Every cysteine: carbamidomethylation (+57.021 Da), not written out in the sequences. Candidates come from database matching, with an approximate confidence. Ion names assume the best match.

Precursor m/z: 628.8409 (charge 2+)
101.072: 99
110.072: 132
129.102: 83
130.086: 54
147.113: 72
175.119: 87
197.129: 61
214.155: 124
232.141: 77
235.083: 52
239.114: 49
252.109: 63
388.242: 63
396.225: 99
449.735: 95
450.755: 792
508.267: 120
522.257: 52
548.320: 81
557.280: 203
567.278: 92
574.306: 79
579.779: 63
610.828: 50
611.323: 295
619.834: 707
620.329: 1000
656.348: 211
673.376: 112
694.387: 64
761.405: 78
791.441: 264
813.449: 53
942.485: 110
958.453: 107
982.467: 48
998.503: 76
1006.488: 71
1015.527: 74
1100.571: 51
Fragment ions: {"y1 +R": 175.12, "y2 +G": 232.14, "y3 +R": 388.24, "y5 +GE": 574.31, "y6 +V": 673.38, "y8(2+) +NI": 450.76, "y9 +D": 1015.53, "y9(2+)": 508.27, "y5-NH3": 557.28, "y6-NH3": 656.35, "y9-NH3": 998.50, "b5-NH3": 567.28, "a1": 101.07, "a2": 214.16, "prec-H2O(2+)": 619.83, "prec-NH3(2+)": 620.33}
First choice: QLDNIVGERGR
Probability correct: 99%
Alternative assignments: n/a
Modifications: none | Formula: C51H89N19O18 | Precursor mass error: +3.1 ppm | Bond coverage: 7 of 10 | Protein: Keratin, type II cytoskeletal 6B (KRT6B, P04259)

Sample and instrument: The sample was prepared from Homo sapiens. Digestion of the proteins employed trypsin. The fragments were produced by HCD.